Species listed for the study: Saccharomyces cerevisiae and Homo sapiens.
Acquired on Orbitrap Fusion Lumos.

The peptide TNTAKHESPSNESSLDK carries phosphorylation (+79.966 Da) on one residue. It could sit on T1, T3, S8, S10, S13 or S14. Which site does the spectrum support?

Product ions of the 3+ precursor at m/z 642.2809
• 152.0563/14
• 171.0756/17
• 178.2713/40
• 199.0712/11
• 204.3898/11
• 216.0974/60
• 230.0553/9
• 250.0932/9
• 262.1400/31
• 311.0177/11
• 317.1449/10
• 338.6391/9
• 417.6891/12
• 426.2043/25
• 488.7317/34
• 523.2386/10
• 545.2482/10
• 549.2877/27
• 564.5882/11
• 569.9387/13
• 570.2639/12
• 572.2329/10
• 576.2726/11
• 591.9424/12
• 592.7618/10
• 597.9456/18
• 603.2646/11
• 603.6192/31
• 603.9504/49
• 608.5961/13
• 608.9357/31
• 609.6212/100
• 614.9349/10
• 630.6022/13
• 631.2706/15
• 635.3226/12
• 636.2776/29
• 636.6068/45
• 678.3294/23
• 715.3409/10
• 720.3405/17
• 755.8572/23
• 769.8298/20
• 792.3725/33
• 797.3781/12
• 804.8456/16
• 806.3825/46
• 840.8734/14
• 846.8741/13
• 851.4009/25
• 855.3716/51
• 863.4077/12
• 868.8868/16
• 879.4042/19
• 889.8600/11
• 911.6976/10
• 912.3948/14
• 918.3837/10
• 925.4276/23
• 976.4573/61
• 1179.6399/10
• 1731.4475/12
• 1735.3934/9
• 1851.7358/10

Evidence: y9++ at 488.7317, y8 at 879.4042 and y9 at 976.4573. Fits S8. Does not fit S10. ion(s): b3 at 317.1449, y10++ at 572.2329 and y14++ at 804.8456 | fits: S8 | does not fit: T3. Ion(s) y9++ at 488.7317, y7 at 792.3725 and y9 at 976.4573: match for S8, no match for S13. S8 carries the modification: TNTAKHES(+79.97)PSNESSLDK.

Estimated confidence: almost certain
Fragment annotation:
precursor-H3PO4+++ 609.6212
y9 976.4573
b2 216.0974
y15++ 855.3716
y15-H3PO4++ 806.3825
precursor-NH3+++ 636.6068
y9++ 488.7317
y7 792.3725
y2 262.1400
precursor-H2O+++ 636.2776
y5 549.2877
b8-H3PO4 851.4009
b8-H3PO4++ 426.2043
y14-H3PO4++ 755.8572
y6 678.3294
y8 879.4042
y13-H3PO4++ 720.3405
y14++ 804.8456
b16-H3PO4++ 840.8734
y16++ 912.3948
y16+++ 608.5961
b6-H2O 635.3226
y16-H3PO4++ 863.4077
b16++ 889.8600
b2-NH3 199.0712
y10-H3PO4++ 523.2386
b3 317.1449
y10++ 572.2329